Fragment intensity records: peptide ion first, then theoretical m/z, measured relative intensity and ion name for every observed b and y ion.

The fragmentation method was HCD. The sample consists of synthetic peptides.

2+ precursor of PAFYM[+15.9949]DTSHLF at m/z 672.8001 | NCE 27
166.086	24	y1+
169.097	60	b2+
279.170	15	y2+
316.166	32	b3+
416.229	9	y3+
479.229	7	b4+
503.261	7	y4+
515.221	4	y8++
533.719	100	b9++
588.755	9	y9++
590.261	34	b10++
604.309	11	y5+
626.264	6	b5+
719.336	13	y6+
741.291	9	b6+
842.339	3	b7+
866.371	23	y7+
929.371	16	b8+
1029.435	28	y8+
1066.430	17	b9+
1176.503	36	y9+
1247.540	19	y10+

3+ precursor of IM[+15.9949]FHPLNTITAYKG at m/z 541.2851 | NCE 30
204.134	36	y2+
261.127	10	b2+
270.145	5	y5++
273.131	2	b4++
321.657	3	b5++
326.687	2	y6++
367.198	27	y3+
378.199	7	b6++
408.195	4	b3+
435.221	21	b7++
438.235	18	y4+
485.744	30	b8++
539.282	100	y5+
542.286	2	b9++
545.254	30	b4+
592.810	6	b10++
607.830	6	y11++
628.329	2	b11++
642.307	3	b5+
652.366	16	y6+
681.364	6	y12++
753.414	10	y7+
754.882	26	y13++
755.391	29	b6+
867.457	16	y8+
869.434	15	b7+
970.482	30	b8+
980.541	2	y9+
1077.594	13	y10+
1083.566	2	b9+
1255.650	2	b11+

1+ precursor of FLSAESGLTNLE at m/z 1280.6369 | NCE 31
261.160	34	b2+
348.192	52	b3+
419.229	20	b4+
476.235	37	y4+
548.271	59	b5+
635.304	34	b6+
692.325	100	b7+
733.373	25	y7+
805.409	63	b8+
862.415	21	y8+
933.452	11	y9+
1020.484	20	y10+
1133.568	58	y11+

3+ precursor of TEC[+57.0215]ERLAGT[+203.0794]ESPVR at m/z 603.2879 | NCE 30
175.119	31	y1+
231.098	25	b2+
371.240	14	y3+
458.272	78	y4+
587.315	15	y5+
676.272	6	b5+
789.383	100	y12++
860.393	16	b7+
917.415	4	b8+
948.463	28	y7+

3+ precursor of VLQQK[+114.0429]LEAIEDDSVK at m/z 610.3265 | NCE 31
147.113	23	y1+
213.160	38	b2+
333.213	13	y3+
341.218	13	b3+
403.201	14	y7++
448.240	13	y4+
469.277	8	b4+
477.274	5	b7++
563.267	35	y5+
680.851	7	y11++
692.310	100	y6+
711.415	17	b5+
744.881	7	y12++
805.394	67	y7+
808.910	10	y13++
824.499	6	b6+
865.452	14	y14++
876.431	84	y8+
1005.474	55	y9+
1024.579	17	b8+
1118.558	24	y10+